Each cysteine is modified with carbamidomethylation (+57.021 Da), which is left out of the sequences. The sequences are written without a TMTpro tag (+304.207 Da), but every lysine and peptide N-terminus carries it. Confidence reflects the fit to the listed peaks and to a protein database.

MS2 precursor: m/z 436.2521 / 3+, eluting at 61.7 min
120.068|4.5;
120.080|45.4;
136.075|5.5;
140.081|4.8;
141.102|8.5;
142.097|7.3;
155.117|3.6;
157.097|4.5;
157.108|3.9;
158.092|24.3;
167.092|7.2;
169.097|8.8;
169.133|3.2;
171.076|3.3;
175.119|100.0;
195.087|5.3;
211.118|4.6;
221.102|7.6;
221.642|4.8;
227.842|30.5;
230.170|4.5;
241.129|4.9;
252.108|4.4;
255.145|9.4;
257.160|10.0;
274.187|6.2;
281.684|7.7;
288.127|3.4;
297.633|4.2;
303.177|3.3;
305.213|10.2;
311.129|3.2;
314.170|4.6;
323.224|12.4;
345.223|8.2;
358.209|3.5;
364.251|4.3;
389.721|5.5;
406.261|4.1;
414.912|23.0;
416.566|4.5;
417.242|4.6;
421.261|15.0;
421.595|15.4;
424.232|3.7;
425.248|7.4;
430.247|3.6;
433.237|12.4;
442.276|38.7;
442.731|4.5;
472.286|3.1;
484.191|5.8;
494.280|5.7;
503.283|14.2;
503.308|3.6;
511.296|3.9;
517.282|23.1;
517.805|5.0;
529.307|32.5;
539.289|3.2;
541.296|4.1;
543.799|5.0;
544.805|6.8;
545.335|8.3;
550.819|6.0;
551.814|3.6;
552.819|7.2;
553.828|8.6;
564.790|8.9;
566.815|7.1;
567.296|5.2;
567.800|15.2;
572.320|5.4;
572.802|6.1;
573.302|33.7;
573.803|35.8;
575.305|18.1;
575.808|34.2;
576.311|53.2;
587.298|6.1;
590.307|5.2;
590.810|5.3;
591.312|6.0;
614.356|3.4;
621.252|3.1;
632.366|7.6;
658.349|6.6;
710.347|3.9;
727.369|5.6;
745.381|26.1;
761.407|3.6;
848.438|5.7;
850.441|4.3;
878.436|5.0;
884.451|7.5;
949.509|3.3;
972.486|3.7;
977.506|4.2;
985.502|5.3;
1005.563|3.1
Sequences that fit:
- TRSESPAVR: firm
Modified residues: only the fixed ones; Theoretical neutral mass: 1305.7326 Da; Precursor mass error: +1.5 ppm; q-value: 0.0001; Protein: DNA (cytosine-5)-methyltransferase 3B (DNMT3B, Q9UBC3); Order taken from the database: none
Identified fragments:
- 175.119: y1
- 442.276: y4
- 529.307: y5
- 745.381: y7
- 158.092: y1-NH3
- 517.282: b7^2+
- 433.237: b5^2+
- 305.213: whole tag
- 257.160: y2-NH3
- 545.335: b2-NH3
- 345.223: y3
- 281.684: b2^2+
- 632.366: b3-NH3
- 884.451: y8-NH3
- 425.248: y4-NH3
- 566.815: b8^2+
- 658.349: y6
- 274.187: y2
- 848.438: b5-NH3
- 727.369: y7-H2O
- 389.721: b4^2+
- 221.642: y4^2+
- 442.731: y8-NH3^2+
- 406.261: b1
- 157.108: y1-H2O
- 511.296: y5-H2O
- 424.232: b5-H2O^2+
- 761.407: b4-NH3
- 430.247: parent-H2O^3+

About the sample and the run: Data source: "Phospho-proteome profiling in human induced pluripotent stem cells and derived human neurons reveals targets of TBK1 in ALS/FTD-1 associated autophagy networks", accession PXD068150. Organism: Homo sapiens. Cell pellets lysed in guanidine HCl, reduced, alkylated, LysC/trypsin digested, TMTpro 18-plex labelled and pooled; TiO2 phosphopeptide enrichment with flow-through kept; high-pH reversed-phase fractionation; Orbitrap LC-MS/MS with HCD MS2. Sample details: method: TMTpro 18-plex, Orbitrap HCD MS2. Proteins were cut into peptides with trypsin. The method of fragmentation was HCD.